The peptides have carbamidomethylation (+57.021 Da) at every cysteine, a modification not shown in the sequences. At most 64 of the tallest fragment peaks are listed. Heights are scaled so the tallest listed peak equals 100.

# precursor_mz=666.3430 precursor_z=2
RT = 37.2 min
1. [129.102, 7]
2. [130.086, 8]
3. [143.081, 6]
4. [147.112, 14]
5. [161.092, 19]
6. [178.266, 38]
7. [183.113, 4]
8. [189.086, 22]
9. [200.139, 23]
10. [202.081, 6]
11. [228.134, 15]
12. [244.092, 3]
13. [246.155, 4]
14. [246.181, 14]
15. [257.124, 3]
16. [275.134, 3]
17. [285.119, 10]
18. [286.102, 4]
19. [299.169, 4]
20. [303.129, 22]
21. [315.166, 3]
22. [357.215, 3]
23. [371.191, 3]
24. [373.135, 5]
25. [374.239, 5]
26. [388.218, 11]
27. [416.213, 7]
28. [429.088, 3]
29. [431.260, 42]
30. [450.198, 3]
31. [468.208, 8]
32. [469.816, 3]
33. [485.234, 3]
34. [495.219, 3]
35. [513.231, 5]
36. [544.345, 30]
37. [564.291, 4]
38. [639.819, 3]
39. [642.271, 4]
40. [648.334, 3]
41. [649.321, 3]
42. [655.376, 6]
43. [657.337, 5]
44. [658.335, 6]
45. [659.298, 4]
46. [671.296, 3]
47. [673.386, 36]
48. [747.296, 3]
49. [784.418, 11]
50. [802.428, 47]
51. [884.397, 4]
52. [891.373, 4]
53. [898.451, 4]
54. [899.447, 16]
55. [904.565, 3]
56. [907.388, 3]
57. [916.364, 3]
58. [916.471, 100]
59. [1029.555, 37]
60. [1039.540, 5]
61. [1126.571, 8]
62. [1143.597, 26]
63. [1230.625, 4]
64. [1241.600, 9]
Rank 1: TSNLNEELGQVK (near certain, 99%)
PTMs: none
Elemental formula: C55H94N16O22
Monoisotopic mass: 1330.6729 Da
Neutral mass: 1330.671 Da
Order not shown by the fragments: none
Annotation:
1. [129.102, 7] <y1-H2O>
2. [130.086, 8] <y1-NH3>
3. [143.081, 6] <?>
4. [147.112, 14] <y1>
5. [161.092, 19] <a2>
6. [178.266, 38] <?>
7. [183.113, 4] <?>
8. [189.086, 22] <b2>
9. [200.139, 23] <int(NL-CO)>
10. [202.081, 6] <int(SN)>
11. [228.134, 15] <int(NL)>
12. [244.092, 3] <int(NE)>
13. [246.155, 4] <?>
14. [246.181, 14] <y2>
15. [257.124, 3] <?>
16. [275.134, 3] <a3>
17. [285.119, 10] <b3-H2O>
18. [286.102, 4] <b3-NH3>
19. [299.169, 4] <int(LGQ)>
20. [303.129, 22] <b3>
21. [315.166, 3] <int(SNL)>
22. [357.215, 3] <y3-NH3>
23. [371.191, 3] <?>
24. [373.135, 5] <int(NEE)>
25. [374.239, 5] <y3>
26. [388.218, 11] <a4>
27. [416.213, 7] <b4>
28. [429.088, 3] <?>
29. [431.260, 42] <y4>
30. [450.198, 3] <?>
31. [468.208, 8] <?>
32. [469.816, 3] <?>
33. [485.234, 3] <?>
34. [495.219, 3] <?>
35. [513.231, 5] <b5-NH3>
36. [544.345, 30] <y5>
37. [564.291, 4] <?>
38. [639.819, 3] <?>
39. [642.271, 4] <b6-NH3>
40. [648.334, 3] <?>
41. [649.321, 3] <?>
42. [655.376, 6] <y6-H2O>
43. [657.337, 5] <prec-H2O++>
44. [658.335, 6] <?>
45. [659.298, 4] <b6>
46. [671.296, 3] <?>
47. [673.386, 36] <y6>
48. [747.296, 3] <?>
49. [784.418, 11] <y7-H2O>
50. [802.428, 47] <y7>
51. [884.397, 4] <b8-NH3>
52. [891.373, 4] <?>
53. [898.451, 4] <?>
54. [899.447, 16] <y8-NH3>
55. [904.565, 3] <?>
56. [907.388, 3] <?>
57. [916.364, 3] <?>
58. [916.471, 100] <y8>
59. [1029.555, 37] <y9>
60. [1039.540, 5] <?>
61. [1126.571, 8] <y10-NH3>
62. [1143.597, 26] <y10>
63. [1230.625, 4] <y11>
64. [1241.600, 9] <?>

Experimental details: Sample conditions: organism: Papio (baboon). Peptides were generated by digestion with trypsin. The measurements used Orbitrap Fusion Lumos as the mass spectrometer and HCD for fragmentation.